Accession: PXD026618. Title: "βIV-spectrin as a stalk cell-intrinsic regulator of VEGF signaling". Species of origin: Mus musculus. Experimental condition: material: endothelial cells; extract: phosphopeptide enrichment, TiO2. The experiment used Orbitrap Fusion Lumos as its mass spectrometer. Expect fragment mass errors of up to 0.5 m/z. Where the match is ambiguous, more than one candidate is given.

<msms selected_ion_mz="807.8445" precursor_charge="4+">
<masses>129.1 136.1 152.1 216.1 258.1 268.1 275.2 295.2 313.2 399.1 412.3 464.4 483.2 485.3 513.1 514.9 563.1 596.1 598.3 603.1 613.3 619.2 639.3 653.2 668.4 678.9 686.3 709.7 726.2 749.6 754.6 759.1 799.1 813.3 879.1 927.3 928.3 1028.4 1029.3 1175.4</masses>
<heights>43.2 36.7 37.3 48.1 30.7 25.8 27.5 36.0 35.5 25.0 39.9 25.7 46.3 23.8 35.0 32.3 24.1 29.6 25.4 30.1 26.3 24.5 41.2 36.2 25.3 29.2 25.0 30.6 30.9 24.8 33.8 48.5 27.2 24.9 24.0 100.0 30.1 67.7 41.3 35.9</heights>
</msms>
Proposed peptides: no peptide assigned
Precursor neutral mass: 3227.349 Da